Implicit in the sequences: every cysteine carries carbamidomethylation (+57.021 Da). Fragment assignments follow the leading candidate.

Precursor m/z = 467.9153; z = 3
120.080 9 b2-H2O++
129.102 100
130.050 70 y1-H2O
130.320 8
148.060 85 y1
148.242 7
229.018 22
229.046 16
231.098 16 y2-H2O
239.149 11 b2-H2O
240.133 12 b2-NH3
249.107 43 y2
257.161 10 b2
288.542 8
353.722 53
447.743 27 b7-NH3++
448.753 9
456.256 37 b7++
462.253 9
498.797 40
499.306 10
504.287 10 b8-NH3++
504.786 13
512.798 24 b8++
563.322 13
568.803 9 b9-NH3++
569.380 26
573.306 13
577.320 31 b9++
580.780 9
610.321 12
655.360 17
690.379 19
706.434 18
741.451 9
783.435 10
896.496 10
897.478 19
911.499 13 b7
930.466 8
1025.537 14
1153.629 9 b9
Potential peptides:
1) KQLERQQLETE, 99%
Chemical formula: C58H100N18O22; Monoisotopic mass: 1400.7260 Da; Share of listed intensity explained: 46%; Backbone bonds with an ion: 5 of 10; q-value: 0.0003; From protein: Ezrin (EZR, P15311); Precursor neutral mass: 1400.724 Da

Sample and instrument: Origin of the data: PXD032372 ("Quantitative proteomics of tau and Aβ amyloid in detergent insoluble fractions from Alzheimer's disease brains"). Sampled organism(s): Homo sapiens. The sample: material: frontal cortex; clinical group: Alzheimer's disease. Enzyme used for proteolysis: Lys-N. The peptide ions were fragmented by HCD; the mass spectrometer was Orbitrap Eclipse.